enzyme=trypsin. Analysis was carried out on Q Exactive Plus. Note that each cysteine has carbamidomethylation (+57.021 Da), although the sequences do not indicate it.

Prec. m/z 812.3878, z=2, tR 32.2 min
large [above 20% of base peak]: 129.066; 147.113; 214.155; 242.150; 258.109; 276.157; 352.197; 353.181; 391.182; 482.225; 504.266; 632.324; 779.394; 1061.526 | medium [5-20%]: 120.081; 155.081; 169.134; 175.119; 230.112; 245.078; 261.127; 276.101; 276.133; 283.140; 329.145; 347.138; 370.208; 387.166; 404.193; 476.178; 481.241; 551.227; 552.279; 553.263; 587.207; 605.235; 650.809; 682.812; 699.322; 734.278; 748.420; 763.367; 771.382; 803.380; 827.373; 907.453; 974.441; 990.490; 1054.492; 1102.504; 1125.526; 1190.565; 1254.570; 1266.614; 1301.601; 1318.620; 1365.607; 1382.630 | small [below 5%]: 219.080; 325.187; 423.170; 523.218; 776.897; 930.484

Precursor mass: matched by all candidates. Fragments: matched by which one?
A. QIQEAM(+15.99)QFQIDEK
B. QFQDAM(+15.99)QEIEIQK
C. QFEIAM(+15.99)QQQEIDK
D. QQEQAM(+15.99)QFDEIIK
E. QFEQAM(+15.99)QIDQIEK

A, QIQEAM(+15.99)QFQIDEK.

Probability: 99%
Marked peaks: y1 at 147.11 | y2 at 276.16 | y3 at 391.18 | y4 at 504.27 | y5 at 632.32 | y6 at 779.39 | y7 at 907.45 | y8 at 1054.49 | y9 at 1125.53 | y10 at 1254.57 | y11 at 1382.63 | b2 at 242.15 | b3 at 370.21 | y8-CH4SO at 990.49 | y9-CH4SO at 1061.53 | y10-CH4SO at 1190.57 | y11-CH4SO at 1318.62 | y11-NH3 at 1365.61 | y11-H2O++ at 682.81 | b3-H2O at 352.20 | b3-NH3 at 353.18 | b4-H2O at 481.24 | b4-NH3 at 482.23 | b5-H2O at 552.28 | b5-NH3 at 553.26 | b7-H2O at 827.37 | b8-H2O at 974.44 | b9-H2O at 1102.50 | a2 at 214.16 | precursor-H2O++ at 803.38 | int(AM(+15.99)) at 219.08 | int(QE-CO) at 230.11 | int(DE) at 245.08 | int(QE) at 258.11 | int(M(+15.99)Q) at 276.10 | int(QF) at 276.13 | int(QEA) at 329.15 | int(AM(+15.99)Q) at 347.14 | int(QFQ) at 404.19 | int(M(+15.99)QF) at 423.17 | int(QEAM(+15.99)) at 476.18 | int(M(+15.99)QFQ) at 551.23 | imm F at 120.08